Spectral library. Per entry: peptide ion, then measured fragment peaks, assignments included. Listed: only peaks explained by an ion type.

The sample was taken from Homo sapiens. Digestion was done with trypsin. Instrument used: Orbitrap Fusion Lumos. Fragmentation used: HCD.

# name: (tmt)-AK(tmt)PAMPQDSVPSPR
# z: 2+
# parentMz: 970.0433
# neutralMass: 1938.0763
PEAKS
175.118 : 10 = y1
230.170 : 62 = tag ion
255.145 : 37 = y2-NH3
272.171 : 14 = y2
273.213 : 7 = a1
301.208 : 15 = b1
342.180 : 5 = y3-NH3
439.230 : 21 = y4-NH3
456.258 : 23 = y4
555.323 : 7 = y5
630.470 : 24 = a2
642.356 : 100 = y6
649.372 : 12 = b8^2
658.465 : 54 = b2
684.380 : 10 = b9-NH3^2
692.884 : 17 = b9^2
733.410 : 6 = b10-H2O^2
733.916 : 12 = b10-NH3^2
742.432 : 6 = b10^2
819.937 : 8 = y13^2
826.559 : 21 = b4
929.603 : 8 = a5
957.592 : 31 = b5
961.539 : 19 = parent-NH3^2
982.499 : 19 = y9
1113.543 : 6 = y10
1184.576 : 7 = y11
1281.622 : 52 = y12
1282.626 : 67 = y12 M+1
1297.735 : 37 = b8
Confidence: 0.99

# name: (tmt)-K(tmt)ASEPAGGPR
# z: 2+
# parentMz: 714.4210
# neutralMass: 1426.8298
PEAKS
175.118 : 6 = y1
230.170 : 31 = tag ion
255.145 : 16 = y2-NH3
272.173 : 4 = y2
312.167 : 9 = y3-NH3
369.188 : 8 = y4-NH3
386.213 : 6 = y4
486.301 : 11 = b5^2
521.817 : 9 = b6^2
537.278 : 10 = y6-NH3
550.331 : 9 = b7^2
554.305 : 100 = y6
559.434 : 5 = a1
578.840 : 19 = b8^2
587.428 : 25 = b1
627.357 : 5 = b9^2
630.468 : 3 = a2
658.467 : 10 = b2
705.416 : 15 = parent-H2O^2
705.909 : 70 = parent-NH3^2
727.482 : 3 = b3-H2O
745.495 : 10 = b3
770.379 : 12 = y8
841.417 : 28 = y9
846.545 : 24 = a4
856.523 : 4 = b4-H2O
874.540 : 64 = b4
971.587 : 4 = b5
1014.637 : 6 = a6
1042.626 : 10 = b6
1099.651 : 13 = b7
1156.675 : 17 = b8
Confidence: 0.99

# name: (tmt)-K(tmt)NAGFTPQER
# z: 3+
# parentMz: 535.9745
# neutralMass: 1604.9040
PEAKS
120.081 : 6 = immonium F
158.092 : 10 = y1-NH3
175.119 : 67 = y1
226.118 : 20 = int(PQ)
230.170 : 43 = tag ion
287.135 : 6 = y2-NH3
294.218 : 12 = b1^2
351.240 : 24 = b2^2
355.161 : 13 = int(PQE)
386.758 : 19 = b3^2
415.269 : 34 = b4^2
488.803 : 64 = b5^2
512.246 : 20 = y4-NH3
529.273 : 33 = y4
529.972 : 9 = parent-H2O^3
539.326 : 100 = b6^2
630.320 : 13 = y5
651.881 : 23 = b8^2
777.388 : 9 = y6
834.408 : 26 = y7
905.448 : 17 = y8
948.599 : 7 = a5
976.593 : 10 = b5
1019.485 : 26 = y9
1077.642 : 10 = b6
Confidence: 0.99

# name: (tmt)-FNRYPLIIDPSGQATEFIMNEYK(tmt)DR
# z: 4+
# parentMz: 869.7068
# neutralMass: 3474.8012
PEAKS
120.080 : 5 = immonium F
136.075 : 3 = immonium Y
175.118 : 14 = y1
230.169 : 11 = tag ion
324.195 : 6 = b3^2
370.172 : 3 = int(PSGQ)
397.213 : 3 = b4-NH3^2
454.253 : 3 = b5^2
510.794 : 12 = b6^2
567.337 : 17 = b7^2
623.878 : 11 = b8^2
630.358 : 4 = b3-NH3
647.384 : 3 = b3
649.334 : 3 = y8^2
681.392 : 100 = b9^2
722.874 : 7 = y9^2
773.434 : 5 = b11^2
787.399 : 3 = y10^2
787.897 : 3 = y10^2 M+1
793.420 : 9 = b4-NH3
801.949 : 2 = b12^2
802.445 : 4 = b12^2 M+1
810.456 : 6 = b4
837.922 : 9 = y11^2
865.456 : 8 = parent-NH3^4
865.702 : 10 = parent-NH3^4 M+1
865.967 : 11 = b13^2
873.441 : 6 = y12^2
901.489 : 5 = b14^2
965.978 : 8 = y14^2
1003.556 : 6 = b6-NH3
1009.494 : 8 = y15^2
1016.541 : 9 = b16^2
1020.577 : 4 = b6
1036.531 : 4 = y6-NH3
1049.015 : 4 = y16-H2O^2
1049.514 : 6 = y16-NH3^2
1053.550 : 6 = y6
1058.021 : 45 = y16^2
1090.066 : 4 = b17^2
1115.535 : 4 = y17^2
1133.648 : 5 = b7
1172.071 : 3 = y18^2
1184.585 : 10 = y7
1297.666 : 3 = y8
1361.772 : 11 = b9
1444.743 : 4 = y9
Confidence: 0.99

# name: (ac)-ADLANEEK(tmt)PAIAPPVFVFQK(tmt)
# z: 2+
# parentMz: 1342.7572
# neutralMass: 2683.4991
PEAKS
230.170 : 100 = tag ion
294.180 : 7 = int(PPV)
342.167 : 14 = b3
376.276 : 32 = y1
413.203 : 13 = b4
441.250 : 11 = int(PPVF)
487.309 : 11 = y2-NH3
504.335 : 25 = y2
540.319 : 12 = int(PPVFV)
651.403 : 49 = y3
750.472 : 17 = y4
897.538 : 21 = y5
950.589 : 6 = y13^2
1093.654 : 12 = y7
1114.593 : 28 = a8
1142.591 : 70 = b8
1190.715 : 94 = y8
1239.660 : 5 = b9
1261.755 : 26 = y9
1310.683 : 22 = b10
1334.263 : 9 = parent-NH3^2
1374.853 : 7 = y10
1395.767 : 11 = a11
1423.759 : 21 = b11
1424.769 : 22 = b11 M+1
1477.784 : 5 = b12-NH3
1494.792 : 30 = b12
1495.803 : 33 = b12 M+1
1542.919 : 23 = y12
1543.928 : 35 = y12 M+1
Confidence: 0.99

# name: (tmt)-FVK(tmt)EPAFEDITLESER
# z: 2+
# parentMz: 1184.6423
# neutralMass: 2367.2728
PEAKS
175.118 : 29 = y1
230.170 : 56 = tag ion
349.242 : 26 = a1
377.238 : 28 = b1
391.193 : 26 = y3
761.417 : 45 = b9^2
833.565 : 50 = b3
847.449 : 96 = y7
868.496 : 26 = b11^2
946.983 : 28 = y14^2
962.610 : 74 = b4
996.515 : 26 = y15^2
1175.654 : 22 = parent-H2O^2
1406.691 : 100 = y12
Confidence: 0.99